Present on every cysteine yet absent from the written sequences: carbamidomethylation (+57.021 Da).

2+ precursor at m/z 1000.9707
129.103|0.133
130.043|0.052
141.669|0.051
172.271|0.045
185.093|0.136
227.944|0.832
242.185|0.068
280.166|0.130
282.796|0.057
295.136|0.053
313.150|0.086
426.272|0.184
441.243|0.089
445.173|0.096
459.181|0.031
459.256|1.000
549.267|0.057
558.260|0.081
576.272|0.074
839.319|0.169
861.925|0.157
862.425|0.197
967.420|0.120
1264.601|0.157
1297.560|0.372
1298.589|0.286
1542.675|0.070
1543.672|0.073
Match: YDPSLKPW(+31.99)SASYDPGSAK
Probability: 0.35
Runners-up: none of these (0.65)
Peak annotations: 459.256 y5+, 1297.560 y12+, 861.925 y16++, 576.272 b5+, 1264.601 b11+, 1542.675 b13+, 129.103 y1-H2O+, 441.243 y5-H2O+, 445.173 b4-H2O+, 558.260 b5-H2O+, 185.093 int(PS), 242.185 int(LK), 313.150 int(PGSA), 426.272 int(PSLK), 862.425 y16++ 13C, 1543.672 b13+ 13C

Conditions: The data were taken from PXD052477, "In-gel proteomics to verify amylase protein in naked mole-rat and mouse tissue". The study's record names Mus musculus and Heterocephalus glaber. Conditions of this sample: extract: in-gel tryptic digest. The proteins were cleaved with trypsin. Measured on Orbitrap Exploris 480 (HCD).